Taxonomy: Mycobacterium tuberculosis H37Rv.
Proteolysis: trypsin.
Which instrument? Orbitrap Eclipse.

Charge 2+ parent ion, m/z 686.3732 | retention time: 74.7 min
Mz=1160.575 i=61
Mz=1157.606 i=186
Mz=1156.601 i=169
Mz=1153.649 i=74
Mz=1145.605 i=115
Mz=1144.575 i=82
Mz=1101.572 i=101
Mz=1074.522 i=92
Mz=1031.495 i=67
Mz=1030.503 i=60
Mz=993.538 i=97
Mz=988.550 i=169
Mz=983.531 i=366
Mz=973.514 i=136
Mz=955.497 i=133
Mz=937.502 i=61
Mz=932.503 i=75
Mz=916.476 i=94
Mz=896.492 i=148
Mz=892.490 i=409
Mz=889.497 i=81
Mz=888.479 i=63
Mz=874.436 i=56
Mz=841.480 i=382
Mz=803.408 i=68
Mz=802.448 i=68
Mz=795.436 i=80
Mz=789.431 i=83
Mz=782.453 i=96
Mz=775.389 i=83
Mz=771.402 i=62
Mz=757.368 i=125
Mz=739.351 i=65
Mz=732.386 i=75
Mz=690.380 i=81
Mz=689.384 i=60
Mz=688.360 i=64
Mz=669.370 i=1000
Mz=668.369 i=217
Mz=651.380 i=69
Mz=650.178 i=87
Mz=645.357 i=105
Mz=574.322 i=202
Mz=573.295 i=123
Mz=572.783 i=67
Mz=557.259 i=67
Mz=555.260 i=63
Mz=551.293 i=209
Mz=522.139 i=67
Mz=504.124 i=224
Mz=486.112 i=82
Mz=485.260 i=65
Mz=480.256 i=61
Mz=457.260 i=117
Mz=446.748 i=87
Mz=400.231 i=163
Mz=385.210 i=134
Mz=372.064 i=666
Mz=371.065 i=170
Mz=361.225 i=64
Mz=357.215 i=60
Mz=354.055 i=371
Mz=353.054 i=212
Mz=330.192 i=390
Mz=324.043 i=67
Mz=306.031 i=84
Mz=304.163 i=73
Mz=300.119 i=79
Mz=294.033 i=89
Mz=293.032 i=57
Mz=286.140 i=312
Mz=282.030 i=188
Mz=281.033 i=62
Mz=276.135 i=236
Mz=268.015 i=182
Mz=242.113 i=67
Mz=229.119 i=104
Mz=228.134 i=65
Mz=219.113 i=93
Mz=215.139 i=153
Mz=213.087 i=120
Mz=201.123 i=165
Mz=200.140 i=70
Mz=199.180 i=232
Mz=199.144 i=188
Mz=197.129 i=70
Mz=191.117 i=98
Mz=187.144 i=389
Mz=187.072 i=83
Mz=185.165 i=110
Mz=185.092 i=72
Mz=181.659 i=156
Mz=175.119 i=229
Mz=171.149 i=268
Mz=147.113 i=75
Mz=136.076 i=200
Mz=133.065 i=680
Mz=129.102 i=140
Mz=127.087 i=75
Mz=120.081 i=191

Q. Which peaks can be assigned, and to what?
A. F immonium = 120.081, y(1) = 175.119, a(2) = 191.117, b(2) = 219.113, b(3) = 276.135, y(3) = 400.231, y(6) = 669.370, y(7) = 782.453, y(8) = 896.492, b(10)-NH3 = 955.497, y(9) = 983.531

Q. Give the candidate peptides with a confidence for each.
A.
  FAGLSNLPATPQR [almost certain, 99%]
Likely co-fragmented peptide: ADVVFPVAPTTQK (2+, m/z 686.88): y(1) = 147.113, b(2) = 187.072, b(3) = 286.140, b(4) = 385.210, y(5) = 574.322, y(6) = 645.357, y(8) = 841.480, y(9) = 988.550